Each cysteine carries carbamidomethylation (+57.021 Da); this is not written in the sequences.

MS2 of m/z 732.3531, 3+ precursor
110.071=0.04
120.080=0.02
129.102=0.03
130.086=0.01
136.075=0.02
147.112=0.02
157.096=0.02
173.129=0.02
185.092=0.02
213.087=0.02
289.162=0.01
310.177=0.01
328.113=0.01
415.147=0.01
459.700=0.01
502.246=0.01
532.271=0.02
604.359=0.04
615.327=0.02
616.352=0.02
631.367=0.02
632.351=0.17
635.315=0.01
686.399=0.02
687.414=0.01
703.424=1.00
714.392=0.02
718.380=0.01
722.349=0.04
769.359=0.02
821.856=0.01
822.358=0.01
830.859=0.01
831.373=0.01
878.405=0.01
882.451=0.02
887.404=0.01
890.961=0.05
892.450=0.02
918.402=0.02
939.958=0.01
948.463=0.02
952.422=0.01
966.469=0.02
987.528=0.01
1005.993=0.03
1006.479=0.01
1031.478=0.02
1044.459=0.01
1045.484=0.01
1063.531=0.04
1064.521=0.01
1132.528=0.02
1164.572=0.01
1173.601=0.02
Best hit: SPDDPSRYITPDQ(deam)LADLYK
Estimated probability: 90%
Other possibilities: -
PTMs: deamidation on Q13 | Elemental formula: C97H147N23O35 | Theoretical neutral mass: 2194.0430 Da | Error: -2.5 ppm | Intensity explained: 21% | Cleavages seen: 9 of 18 | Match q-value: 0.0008 | Organism: Mus musculus | Order taken from the database: S1-P2, P5-Y8, D12-L17
Peak assignments:
129.102,y1-18
130.086,y1-17
136.075,immonium Y
147.112,y1
157.096,a2
185.092,b2
310.177,y2
415.147,b4
459.700,b8^2
532.271,y9^2
878.405,b16-17^2
882.451,y15-17^2
890.961,y15^2
918.402,b8
939.958,y16-17^2
948.463,y16^2
966.469,y8
1005.993,y17^2
1031.478,b9
1063.531,y9
1132.528,b10
1164.572,y10

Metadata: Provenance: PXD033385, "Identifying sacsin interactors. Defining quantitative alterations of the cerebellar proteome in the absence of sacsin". Species in the dataset: Homo sapiens and Mus musculus. Sample details: strain: C57BL/6; material: cerebellum; genotype: Sacs knockout; extract: whole tissue lysate (8 M urea); method: Orbitrap Exploris 480. Proteins were subjected to digestion with trypsin. Acquired with HCD fragmentation.